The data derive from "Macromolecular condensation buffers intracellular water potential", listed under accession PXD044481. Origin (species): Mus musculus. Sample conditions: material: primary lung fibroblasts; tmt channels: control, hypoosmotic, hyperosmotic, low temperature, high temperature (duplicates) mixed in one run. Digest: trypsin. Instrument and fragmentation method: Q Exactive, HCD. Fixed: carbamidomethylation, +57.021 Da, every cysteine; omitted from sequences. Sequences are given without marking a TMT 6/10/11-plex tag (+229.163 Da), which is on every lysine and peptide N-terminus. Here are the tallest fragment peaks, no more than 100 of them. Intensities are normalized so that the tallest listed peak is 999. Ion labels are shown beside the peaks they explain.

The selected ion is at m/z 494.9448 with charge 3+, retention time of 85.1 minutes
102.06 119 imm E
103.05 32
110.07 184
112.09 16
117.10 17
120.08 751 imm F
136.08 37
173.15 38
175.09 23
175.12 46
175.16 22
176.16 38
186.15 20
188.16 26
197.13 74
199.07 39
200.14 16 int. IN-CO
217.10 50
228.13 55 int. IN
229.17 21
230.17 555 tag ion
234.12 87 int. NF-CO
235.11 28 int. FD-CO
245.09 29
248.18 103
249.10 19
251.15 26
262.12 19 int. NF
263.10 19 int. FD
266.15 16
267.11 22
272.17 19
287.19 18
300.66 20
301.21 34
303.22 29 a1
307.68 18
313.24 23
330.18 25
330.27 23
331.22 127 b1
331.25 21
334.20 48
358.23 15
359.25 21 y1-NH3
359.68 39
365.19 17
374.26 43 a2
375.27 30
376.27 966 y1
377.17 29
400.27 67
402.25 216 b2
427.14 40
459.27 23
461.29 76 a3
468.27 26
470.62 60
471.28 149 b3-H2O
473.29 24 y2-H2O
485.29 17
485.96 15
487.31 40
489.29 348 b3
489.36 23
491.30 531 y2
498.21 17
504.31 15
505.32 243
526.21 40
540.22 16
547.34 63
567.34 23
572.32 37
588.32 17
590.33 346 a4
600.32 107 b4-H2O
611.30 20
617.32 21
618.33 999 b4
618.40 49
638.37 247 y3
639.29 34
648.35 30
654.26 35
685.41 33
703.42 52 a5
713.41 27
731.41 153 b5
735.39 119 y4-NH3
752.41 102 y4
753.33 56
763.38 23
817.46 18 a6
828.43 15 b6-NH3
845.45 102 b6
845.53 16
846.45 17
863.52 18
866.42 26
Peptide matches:
#1 TASEINFDK [very strong]
Elemental formula: C60[13C]8H109N13[15N]2O21
Precursor mass error: -0.4 ppm
Bond coverage: 8 of 8
Protein's organism: Mus musculus